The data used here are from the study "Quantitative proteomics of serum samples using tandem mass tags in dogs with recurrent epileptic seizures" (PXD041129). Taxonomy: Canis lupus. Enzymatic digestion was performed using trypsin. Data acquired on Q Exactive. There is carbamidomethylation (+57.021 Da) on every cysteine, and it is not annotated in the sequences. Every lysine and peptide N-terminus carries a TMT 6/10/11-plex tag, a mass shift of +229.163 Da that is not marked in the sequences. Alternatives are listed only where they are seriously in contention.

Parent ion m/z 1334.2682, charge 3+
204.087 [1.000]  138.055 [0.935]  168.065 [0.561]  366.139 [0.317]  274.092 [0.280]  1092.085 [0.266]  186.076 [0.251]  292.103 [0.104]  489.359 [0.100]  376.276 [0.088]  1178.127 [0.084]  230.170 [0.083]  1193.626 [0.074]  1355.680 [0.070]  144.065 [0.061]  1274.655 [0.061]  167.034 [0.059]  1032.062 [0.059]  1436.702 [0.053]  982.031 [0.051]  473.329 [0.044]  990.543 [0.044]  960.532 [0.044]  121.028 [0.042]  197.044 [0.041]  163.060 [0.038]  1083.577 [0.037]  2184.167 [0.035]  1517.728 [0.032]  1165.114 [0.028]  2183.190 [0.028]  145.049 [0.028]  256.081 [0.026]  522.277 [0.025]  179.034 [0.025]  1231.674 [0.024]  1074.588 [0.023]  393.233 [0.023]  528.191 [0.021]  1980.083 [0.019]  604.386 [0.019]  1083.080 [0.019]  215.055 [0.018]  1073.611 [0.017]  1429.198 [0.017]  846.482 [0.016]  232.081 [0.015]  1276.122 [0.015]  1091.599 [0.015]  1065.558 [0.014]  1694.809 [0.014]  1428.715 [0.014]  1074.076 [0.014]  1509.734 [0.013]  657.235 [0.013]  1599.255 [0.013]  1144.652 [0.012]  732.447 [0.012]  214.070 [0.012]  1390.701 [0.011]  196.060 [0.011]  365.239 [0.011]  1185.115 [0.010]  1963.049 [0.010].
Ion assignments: 204.087 (oxonium HexNAc), 138.055 (oxonium HexNAc fragment), 168.065 (oxonium HexNAc-2H2O), 366.139 (oxonium HexHexNAc), 274.092 (oxonium NeuAc-H2O), 1092.085 (Y1++), 186.076 (oxonium HexNAc-H2O), 292.103 (oxonium NeuAc), 489.359 (y2), 376.276 (y1), 230.170 (whole tag), 1193.626 (Y2++), 1355.680 (Y4++), 144.065 (oxonium HexNAc fragment), 1274.655 (Y3++), 1436.702 (Y5++), 990.543 (Y0++), 960.532 (y6), 1165.114 (Y1+Fuc++), 522.277 (b2), 1231.674 (y9), 393.233 (b1), 528.191 (oxonium Hex2HexNAc), 1980.083 (Y0), 604.386 (y3), 1073.611 (y7), 846.482 (y5), 657.235 (oxonium HexHexNAcNeuAc), 1144.652 (y8), 732.447 (y4), 365.239 (a1)
Proposed sequence: YEN[Glycan:HexNAc3Hex6Fuc1NeuAc1]LSAINNQDIK selected as M+2 - 90%
Chemical formula: C158[13C]8H270N24[15N]2O85
Calculated monoisotopic mass: 3997.7813 Da